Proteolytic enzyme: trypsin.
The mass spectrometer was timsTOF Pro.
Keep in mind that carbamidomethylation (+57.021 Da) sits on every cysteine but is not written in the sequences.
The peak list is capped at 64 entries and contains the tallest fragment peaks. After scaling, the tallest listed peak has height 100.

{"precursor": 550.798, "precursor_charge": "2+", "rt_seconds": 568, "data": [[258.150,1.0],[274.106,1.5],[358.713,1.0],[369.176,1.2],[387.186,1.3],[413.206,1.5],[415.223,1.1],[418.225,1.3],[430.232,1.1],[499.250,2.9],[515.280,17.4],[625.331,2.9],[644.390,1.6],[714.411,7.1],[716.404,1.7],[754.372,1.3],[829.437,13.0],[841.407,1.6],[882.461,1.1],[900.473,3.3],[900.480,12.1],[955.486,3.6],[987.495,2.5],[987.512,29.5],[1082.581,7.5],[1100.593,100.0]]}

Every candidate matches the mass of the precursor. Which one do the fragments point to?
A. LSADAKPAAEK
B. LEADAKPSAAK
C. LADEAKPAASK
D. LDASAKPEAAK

A (LSADAKPAAEK). Matching b and y ions: 8 for A, 1 for B, 1 for C and 6 for D.

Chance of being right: 99%
Fragment annotation: {"y4": 418.23, "y5": 515.28, "y7": 714.41, "y8": 829.44, "y8 2+": 415.22, "y9": 900.48, "y10": 987.51, "b4": 387.19, "y9-H2O": 882.46, "b4-H2O": 369.18, "parent": 1100.59}